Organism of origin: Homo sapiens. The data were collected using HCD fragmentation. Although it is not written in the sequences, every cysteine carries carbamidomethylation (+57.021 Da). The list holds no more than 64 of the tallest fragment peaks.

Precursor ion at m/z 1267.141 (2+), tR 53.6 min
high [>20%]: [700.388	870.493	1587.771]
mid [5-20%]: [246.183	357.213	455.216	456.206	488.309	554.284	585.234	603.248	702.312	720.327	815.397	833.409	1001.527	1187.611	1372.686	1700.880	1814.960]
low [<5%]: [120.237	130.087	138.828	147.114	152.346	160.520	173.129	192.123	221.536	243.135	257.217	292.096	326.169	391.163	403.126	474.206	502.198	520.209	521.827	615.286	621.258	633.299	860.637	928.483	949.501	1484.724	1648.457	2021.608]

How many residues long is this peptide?
Residues: 23.

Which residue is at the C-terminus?
It is lysine (K).

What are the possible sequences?
1) SIEGSM(+15.99)VILSQGQWMGLPDLEVK	high

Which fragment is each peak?
147.11: y(1)
246.18: y(2)
488.31: y(4)
700.39: y(6)
870.49: y(8)
1001.53: y(9)
1187.61: y(10)
1372.69: y(12)
1587.77: y(14)
1700.88: y(15)
621.26: b(6)
720.33: b(7)
833.41: b(8)
130.09: y(1)-NH3
357.21: y(3)-H2O
456.21: b(5)-H2O
603.25: b(6)-H2O
702.31: b(7)-H2O
815.40: b(8)-H2O
928.48: b(9)-H2O
173.13: a(2)
243.14: internal IE
292.10: internal GSM(+15.99)
326.17: internal LPD
391.16: internal GSM(+15.99)V
455.22: internal PDLE
554.28: internal PDLEV